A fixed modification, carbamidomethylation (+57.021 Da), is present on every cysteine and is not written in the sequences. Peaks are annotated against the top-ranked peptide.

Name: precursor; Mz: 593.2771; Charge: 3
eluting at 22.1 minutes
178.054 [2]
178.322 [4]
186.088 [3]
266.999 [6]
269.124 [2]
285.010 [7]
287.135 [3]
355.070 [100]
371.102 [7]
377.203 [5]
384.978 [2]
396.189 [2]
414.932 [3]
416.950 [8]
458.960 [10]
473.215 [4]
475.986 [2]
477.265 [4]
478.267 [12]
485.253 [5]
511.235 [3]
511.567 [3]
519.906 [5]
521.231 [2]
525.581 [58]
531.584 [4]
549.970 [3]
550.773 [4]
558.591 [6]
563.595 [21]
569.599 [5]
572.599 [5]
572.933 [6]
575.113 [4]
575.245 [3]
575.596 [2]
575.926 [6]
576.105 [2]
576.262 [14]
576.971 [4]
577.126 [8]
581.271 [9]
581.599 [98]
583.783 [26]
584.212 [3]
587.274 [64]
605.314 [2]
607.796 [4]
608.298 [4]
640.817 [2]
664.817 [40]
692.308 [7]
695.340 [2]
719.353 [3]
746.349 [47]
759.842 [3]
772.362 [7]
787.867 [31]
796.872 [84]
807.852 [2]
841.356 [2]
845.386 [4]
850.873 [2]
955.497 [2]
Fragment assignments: 377.203 y3, 605.314 y5, 719.353 y6, 485.253 y8++, 550.773 y9++, 607.796 y10++, 664.817 y11++, 746.349 y12++, 796.872 y13++, 531.584 y13+++, 569.599 y14+++, 186.088 b2, 287.135 b3, 787.867 y13-H2O++, 845.386 y14-NH3++, 269.124 b3-H2O, 521.231 b9-H2O++, 692.308 b12-H2O++, 807.852 b14-NH3++, 587.274 p-H2O+++, 608.298 y10++ isotope
Proposed peptides: {"ANTYNNMHINIDTEK": "high, 99%"}
Elemental formula: C74H116N22O27S
Calculated mass: 1776.8101 Da
Error: -0.4 ppm
Matched intensity: 40%
Bonds covered: 10 of 14
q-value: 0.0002
Neutral mass: 1776.809 Da

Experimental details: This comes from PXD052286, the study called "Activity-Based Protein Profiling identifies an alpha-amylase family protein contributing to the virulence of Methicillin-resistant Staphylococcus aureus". Sample species: Staphylococcus aureus. Conditions of this sample: strain: USA300 JE2; material: cells; medium: tryptic soy agar with 100 mM MgCl2; time: 24 h growth; extract: streptavidin enrichment of probe-labelled proteins. Enzyme used for proteolysis: trypsin. Instrument and fragmentation method: LTQ Orbitrap, CID.